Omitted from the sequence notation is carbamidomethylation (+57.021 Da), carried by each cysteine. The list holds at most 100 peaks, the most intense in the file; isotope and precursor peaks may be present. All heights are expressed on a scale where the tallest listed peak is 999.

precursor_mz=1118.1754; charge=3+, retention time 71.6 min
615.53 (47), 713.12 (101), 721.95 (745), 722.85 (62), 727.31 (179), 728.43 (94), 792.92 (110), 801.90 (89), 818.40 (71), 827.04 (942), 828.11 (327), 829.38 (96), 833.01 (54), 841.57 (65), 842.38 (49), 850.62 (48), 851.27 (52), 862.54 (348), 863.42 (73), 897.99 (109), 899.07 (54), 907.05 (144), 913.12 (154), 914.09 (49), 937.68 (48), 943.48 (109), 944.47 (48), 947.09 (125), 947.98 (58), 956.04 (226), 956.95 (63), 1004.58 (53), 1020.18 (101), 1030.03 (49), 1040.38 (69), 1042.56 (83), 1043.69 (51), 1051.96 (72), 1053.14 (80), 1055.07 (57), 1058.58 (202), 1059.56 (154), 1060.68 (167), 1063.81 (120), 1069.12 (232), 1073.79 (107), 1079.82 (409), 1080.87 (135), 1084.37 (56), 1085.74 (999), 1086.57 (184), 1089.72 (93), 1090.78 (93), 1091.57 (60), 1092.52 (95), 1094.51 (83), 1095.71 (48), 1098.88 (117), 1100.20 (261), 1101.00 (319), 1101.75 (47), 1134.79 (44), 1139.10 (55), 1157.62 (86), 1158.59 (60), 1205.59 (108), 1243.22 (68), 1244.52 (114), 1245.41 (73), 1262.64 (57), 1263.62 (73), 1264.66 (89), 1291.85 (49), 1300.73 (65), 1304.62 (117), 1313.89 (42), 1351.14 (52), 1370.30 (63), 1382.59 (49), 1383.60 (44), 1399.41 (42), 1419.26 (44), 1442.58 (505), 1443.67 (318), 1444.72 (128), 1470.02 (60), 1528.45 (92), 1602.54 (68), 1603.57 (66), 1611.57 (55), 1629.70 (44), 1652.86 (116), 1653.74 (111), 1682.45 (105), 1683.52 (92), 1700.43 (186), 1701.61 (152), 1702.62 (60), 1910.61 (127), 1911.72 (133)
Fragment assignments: 1085.74 p-H3PO4^3, 827.04 y15^2, 721.95 y13^2, 1442.58 y13, 862.54 y16^2, 1443.67 y13 M+1, 956.04 b9 or b18^2, 1058.58 y9, 1700.43 b16, 727.31 y6, 913.12 y17^2, 1059.56 y9 M+1, 1701.61 b16 M+1, 907.05 b18-H3PO4^2, 1911.72 b18 M+1, 1910.61 b18, 1304.62 b25-H2O^2, 1098.88 b22-H3PO4^2 or b21^2, 1652.86 y15, 1244.52 y11, 1653.74 y15 M+1, 943.48 y8, 1205.59 b23^2, 1682.45 b16-H2O, 728.43 y6 M+1, 1090.78 y20^2, 1528.45 b14, 1683.52 b16-H2O M+1, 801.90 b16-H3PO4^2, 1264.66 b25-H3PO4^2, 1157.62 y10, 1245.41 y11 M+1, 1040.38 y9-H2O, 1602.54 b16-H3PO4, 1603.57 b16-H3PO4 M+1, 1370.30 y26-H3PO4^2, 1158.59 y10 M+1, 1055.07 b20^2, 944.47 y8 M+1, 615.53 b12-H3PO4^2, 1419.26 y26^2, 1399.41 b13
Best hit: LDGETAS(ph)DSESRAETAPLPTSVDDTPEVLNR
How sure: 55%
Could also be: LDGETASDSES(ph)RAETAPLPTSVDDTPEVLNR (confidence 25%); LDGETASDS(ph)ESRAETAPLPTSVDDTPEVLNR (confidence 15%)
Too few site-determining ions to place the modification firmly.
Protein's organism: Mus musculus
Precursor neutral mass: 3351.504 Da

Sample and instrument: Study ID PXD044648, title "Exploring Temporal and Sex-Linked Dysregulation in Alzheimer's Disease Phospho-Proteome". Species: Mus musculus. The sample: material: hippocampus; time: 9 months of age; extract: TiO2-enriched phosphopeptides. Protein cleavage by trypsin. The fragmentation method was CID, and the measurements were made on LTQ Orbitrap Elite. Expect fragment mass errors of up to 0.5 m/z.